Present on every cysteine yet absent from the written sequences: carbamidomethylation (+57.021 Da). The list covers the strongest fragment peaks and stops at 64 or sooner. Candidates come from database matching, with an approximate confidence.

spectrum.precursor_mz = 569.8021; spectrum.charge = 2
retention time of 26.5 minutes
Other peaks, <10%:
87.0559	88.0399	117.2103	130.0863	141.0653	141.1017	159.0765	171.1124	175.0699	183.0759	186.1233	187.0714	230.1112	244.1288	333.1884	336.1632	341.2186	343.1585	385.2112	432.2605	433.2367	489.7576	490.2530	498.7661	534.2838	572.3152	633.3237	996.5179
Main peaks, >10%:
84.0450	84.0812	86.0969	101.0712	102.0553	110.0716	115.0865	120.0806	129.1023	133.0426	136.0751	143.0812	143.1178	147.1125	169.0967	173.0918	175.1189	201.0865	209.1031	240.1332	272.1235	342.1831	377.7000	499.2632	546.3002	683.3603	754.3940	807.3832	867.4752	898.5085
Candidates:
#1 AAEIAHNVSAR (99%)
Modifications: none
Chemical formula: C47H79N17O16
Mass error: +0.5 ppm
Share of listed intensity explained: 69%
Organism: Phaeocystis antarctica
Cleavage: one end was not made by the enzyme
Residues the ladder does not order: S9-A10
Fragment matches: {"84.0450": "immonium E-H2O", "86.0969": "immonium L/I", "87.0559": "immonium N", "102.0553": "immonium E", "110.0716": "immonium H", "115.0865": "a2", "141.0653": "internal SA-H2O", "143.0812": "b2", "159.0765": "internal SA", "173.0918": "internal AE-CO", "175.1189": "y1", "183.0759": "internal AE-H2O", "201.0865": "internal AE", "209.1031": "internal AH", "244.1288": "a3", "272.1235": "b3", "333.1884": "y3", "342.1831": "y6 2+", "377.7000": "y7 2+", "385.2112": "b4", "432.2605": "y4", "489.7576": "y9-H2O 2+", "490.2530": "y9-NH3 2+", "498.7661": "y9 2+", "534.2838": "y10 2+", "546.3002": "y5", "683.3603": "y6", "754.3940": "y7", "867.4752": "y8", "996.5179": "y9"}

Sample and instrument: The sample was sourced from Phaeocystis antarctica. The proteins had been digested by trypsin. The mass spectrometer was Q Exactive.